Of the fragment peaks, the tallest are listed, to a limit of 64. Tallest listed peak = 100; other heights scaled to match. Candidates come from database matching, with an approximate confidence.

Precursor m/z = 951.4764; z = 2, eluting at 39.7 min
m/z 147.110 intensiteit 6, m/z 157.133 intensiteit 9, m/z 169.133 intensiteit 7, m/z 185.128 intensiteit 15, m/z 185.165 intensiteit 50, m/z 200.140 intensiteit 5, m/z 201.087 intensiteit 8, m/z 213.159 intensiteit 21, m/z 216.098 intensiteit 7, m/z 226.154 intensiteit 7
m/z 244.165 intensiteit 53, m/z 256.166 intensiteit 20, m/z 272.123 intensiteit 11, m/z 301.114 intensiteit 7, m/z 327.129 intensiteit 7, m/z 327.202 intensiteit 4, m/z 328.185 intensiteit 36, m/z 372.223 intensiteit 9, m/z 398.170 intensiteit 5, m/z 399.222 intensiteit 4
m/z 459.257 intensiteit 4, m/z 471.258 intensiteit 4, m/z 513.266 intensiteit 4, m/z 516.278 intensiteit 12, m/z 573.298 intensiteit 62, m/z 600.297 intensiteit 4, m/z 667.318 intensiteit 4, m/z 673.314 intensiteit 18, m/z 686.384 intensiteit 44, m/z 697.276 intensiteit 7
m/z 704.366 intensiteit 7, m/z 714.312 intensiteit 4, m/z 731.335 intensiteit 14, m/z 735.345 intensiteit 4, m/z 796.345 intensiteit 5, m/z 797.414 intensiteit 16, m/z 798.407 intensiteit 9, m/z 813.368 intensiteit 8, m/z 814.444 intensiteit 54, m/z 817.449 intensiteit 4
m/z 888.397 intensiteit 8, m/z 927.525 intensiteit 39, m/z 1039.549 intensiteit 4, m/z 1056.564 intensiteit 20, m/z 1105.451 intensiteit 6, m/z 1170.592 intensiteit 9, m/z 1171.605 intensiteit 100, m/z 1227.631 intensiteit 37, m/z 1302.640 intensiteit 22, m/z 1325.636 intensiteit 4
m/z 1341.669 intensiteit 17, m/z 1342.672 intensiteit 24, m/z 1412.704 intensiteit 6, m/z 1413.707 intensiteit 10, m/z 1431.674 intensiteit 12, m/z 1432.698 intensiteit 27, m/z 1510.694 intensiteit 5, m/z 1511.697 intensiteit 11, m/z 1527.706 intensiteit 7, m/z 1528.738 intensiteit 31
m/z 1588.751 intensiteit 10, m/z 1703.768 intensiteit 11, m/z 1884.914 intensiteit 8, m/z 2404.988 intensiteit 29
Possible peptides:
- AKDGVEMPQEIAQATSAR - high
Mods: none
Formula: C78H132N24O29S
Theoretical neutral mass: 1900.9313 Da
Share of listed intensity explained: 17%
Backbone bonds with an ion: 6 of 17
Precursor neutral mass: 1900.938 Da
Peak annotations: 704.366: y7; 817.449: y8; 1171.605: y11; 1302.640: y12; 1431.674: y13; 200.140: b2; 471.258: b5; 600.297: b6; 731.335: b7; 714.312: b7-NH3
Further peaks fit a co-eluting peptide: ALALAEAESQAESQPVTGDEAAHEEHEDSGAPNDAEK, 4+, precursor 951.67. Ions: 185.128: b2; 256.166: b3; 673.314: y6; 888.397: y9; 2404.988: y23

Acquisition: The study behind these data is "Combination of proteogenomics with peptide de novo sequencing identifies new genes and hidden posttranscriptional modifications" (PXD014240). The sample under study is from Sordaria macrospora. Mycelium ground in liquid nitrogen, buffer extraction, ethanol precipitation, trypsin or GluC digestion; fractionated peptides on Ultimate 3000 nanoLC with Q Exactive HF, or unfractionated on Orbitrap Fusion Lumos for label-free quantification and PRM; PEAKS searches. Sample conditions: strain: R19027 (wild type); genotype: wild type; genome: PRJNA391581; material: mycelium; time: 7 days; medium: BMM liquid medium; method: trypsin digestion, pH 8. Digest: trypsin.